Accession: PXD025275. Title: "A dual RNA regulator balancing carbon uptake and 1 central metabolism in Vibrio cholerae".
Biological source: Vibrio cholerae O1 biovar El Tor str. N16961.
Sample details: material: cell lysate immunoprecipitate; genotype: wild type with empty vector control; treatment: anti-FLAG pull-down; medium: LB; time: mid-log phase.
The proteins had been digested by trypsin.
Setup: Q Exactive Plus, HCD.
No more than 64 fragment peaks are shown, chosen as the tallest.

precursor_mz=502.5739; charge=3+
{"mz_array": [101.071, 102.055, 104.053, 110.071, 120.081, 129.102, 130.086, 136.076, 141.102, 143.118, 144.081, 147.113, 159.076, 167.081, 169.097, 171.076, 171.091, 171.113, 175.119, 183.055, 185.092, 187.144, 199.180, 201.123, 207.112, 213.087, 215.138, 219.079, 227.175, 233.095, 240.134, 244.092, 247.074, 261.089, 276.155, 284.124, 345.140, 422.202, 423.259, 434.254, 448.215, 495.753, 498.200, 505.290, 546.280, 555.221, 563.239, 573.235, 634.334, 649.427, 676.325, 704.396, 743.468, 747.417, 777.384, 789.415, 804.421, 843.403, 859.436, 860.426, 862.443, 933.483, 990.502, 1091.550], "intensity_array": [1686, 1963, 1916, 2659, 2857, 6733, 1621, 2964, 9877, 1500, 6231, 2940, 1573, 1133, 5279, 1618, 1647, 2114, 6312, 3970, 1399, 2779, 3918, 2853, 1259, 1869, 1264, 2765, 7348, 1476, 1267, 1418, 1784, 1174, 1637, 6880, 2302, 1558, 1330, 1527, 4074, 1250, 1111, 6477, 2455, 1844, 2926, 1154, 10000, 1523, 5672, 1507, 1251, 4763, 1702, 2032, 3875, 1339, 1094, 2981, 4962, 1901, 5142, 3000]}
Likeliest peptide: (+26.02)-AADMTGADIEAMKR
Reliability: favoured, 75%
Also possible: -
Ions assigned: 634.33 [y5], 141.10 [a2], 284.12 [b3], 505.29 [y4], 175.12 [y1], 169.10 [b2], 990.50 [y9], 862.44 [y7], 747.42 [y6], 1091.55 [y10], 219.08 [int(DM-CO)], 546.28 [y10^2], 345.14 [int(TGAD)], 102.06 [Imm-E], 104.05 [Imm-M], 933.48 [y8], 555.22 [b6-H2O], 247.07 [int(DM)], 159.08 [int(TG)], 434.25 [y3], 233.10 [int(MT)], 244.09 [int(GAD)], 495.75 [y9^2], 573.24 [b6], 498.20 [b5-H2O]